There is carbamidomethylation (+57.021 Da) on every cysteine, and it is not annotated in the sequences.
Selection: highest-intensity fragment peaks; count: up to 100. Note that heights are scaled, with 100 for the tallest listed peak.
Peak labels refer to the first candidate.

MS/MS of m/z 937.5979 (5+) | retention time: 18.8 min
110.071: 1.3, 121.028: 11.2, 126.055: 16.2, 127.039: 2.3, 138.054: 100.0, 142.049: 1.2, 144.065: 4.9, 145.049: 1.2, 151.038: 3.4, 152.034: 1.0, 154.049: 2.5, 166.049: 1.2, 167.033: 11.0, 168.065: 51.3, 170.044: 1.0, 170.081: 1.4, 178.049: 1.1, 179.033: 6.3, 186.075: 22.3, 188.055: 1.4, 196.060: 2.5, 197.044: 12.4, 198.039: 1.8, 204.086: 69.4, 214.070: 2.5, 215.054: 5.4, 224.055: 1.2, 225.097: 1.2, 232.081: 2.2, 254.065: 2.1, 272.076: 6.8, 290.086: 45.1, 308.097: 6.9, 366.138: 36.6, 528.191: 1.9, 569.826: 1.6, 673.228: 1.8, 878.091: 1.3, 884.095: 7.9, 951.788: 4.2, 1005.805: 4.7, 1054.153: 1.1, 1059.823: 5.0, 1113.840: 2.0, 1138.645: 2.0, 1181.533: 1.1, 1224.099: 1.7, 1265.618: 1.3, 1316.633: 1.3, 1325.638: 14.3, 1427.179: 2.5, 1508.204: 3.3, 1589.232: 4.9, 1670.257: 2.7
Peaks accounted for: nothing assigned
Interpretation: no peptide assigned

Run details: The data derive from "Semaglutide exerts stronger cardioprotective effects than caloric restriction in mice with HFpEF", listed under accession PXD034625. In terms of species, the sample is from Mus musculus. Sample details: material: blood plasma. Protein digestion was performed with trypsin. Peptide fragmentation: HCD.